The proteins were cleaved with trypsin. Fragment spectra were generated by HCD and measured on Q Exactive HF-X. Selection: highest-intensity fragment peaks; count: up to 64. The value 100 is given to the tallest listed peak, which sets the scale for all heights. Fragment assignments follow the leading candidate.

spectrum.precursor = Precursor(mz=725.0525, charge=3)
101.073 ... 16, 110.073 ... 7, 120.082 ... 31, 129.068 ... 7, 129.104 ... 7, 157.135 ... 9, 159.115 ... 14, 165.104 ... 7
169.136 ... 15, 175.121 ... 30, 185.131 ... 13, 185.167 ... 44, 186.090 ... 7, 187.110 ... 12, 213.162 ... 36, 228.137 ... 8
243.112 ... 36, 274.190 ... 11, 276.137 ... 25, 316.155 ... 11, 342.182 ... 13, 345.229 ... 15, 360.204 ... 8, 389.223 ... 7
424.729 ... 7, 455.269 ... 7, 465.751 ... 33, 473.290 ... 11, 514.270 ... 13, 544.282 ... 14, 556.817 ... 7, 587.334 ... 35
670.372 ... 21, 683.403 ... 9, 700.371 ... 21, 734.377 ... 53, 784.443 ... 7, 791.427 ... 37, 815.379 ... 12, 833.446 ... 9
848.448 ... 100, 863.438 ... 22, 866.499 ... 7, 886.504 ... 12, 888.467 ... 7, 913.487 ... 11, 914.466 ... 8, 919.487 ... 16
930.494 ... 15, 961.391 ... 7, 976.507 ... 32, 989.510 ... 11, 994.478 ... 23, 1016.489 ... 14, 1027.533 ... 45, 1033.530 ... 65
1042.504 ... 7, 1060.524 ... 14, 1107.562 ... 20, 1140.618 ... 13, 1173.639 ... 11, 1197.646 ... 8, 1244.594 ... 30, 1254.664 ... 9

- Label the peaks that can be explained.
  848.448 = y8 | 1033.530 = y11 | 1027.533 = b9 | 185.167 = a2 | 791.427 = y7 | 213.162 = b2 | 243.112 = internal-NQ | 587.334 = y5 | 976.507 = y10 | 120.082 = immonium F | 175.121 = y1 | 101.073 = immonium Q | 919.487 = y9 | 345.229 = y3 | 342.182 = internal-NLGG | 1140.618 = b10 | 514.270 = b9++ | 913.487 = b8 | 274.190 = y2 | 473.290 = y4 | 683.403 = b6 | 1254.664 = b12 | 228.137 = internal-NL | 1197.646 = b11 | 186.090 = internal-GGA | 110.073 = immonium H | 424.729 = y8++ | 129.068 = internal-GA | 784.443 = b7

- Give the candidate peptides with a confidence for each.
  IVVYHATENLGGAGGFNQAVR
Assignment confidence: 0.99
Probably co-isolated: IAVYTHDTDLDPVGAM[Oxidation]VGQR, 3+, precursor 725.36. Ions: 185.131 = b2 | 360.204 = y3 | 833.446 = y8 | 930.494 = y9 | 1244.594 = b11